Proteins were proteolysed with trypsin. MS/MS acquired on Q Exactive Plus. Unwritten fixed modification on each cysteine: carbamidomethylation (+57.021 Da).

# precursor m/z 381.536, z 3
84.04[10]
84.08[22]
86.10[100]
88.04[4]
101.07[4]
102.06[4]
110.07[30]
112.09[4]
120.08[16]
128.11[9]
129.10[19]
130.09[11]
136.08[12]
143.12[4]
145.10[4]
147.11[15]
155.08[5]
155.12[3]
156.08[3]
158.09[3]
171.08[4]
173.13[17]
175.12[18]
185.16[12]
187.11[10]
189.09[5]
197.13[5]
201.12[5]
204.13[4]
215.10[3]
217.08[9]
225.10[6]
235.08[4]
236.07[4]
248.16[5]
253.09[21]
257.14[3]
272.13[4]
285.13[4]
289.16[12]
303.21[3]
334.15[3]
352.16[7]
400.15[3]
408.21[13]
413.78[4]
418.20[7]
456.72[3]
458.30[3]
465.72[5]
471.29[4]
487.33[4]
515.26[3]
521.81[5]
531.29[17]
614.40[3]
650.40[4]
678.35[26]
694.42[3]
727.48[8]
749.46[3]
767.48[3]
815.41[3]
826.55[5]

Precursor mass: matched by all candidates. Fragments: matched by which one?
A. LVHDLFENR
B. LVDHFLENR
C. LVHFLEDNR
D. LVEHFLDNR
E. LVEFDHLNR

LVDHFLENR, labeled B.

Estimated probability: 99%
Peak annotations: [(175.12, "y1 +R"), (289.16, "y2 +N"), (418.20, "y3 +E"), (531.29, "y4 +L"), (678.35, "y5 +F"), (815.41, "y6 +H"), (408.21, "y6++"), (465.72, "y7++ +D"), (515.26, "y8++ +V"), (158.09, "y1-NH3"), (272.13, "y2-NH3"), (257.14, "y4-H2O++"), (456.72, "y7-H2O++"), (185.16, "a2"), (187.11, "VD-CO internal"), (215.10, "VD internal"), (225.10, "DH-CO internal"), (253.09, "DH internal"), (285.13, "HF internal"), (352.16, "VDH internal"), (84.04, "imm(E-H2O)"), (86.10, "imm(L/I)"), (88.04, "imm(D)"), (102.06, "imm(E)"), (110.07, "imm(H)"), (112.09, "imm(R-NH3)"), (120.08, "imm(F)")]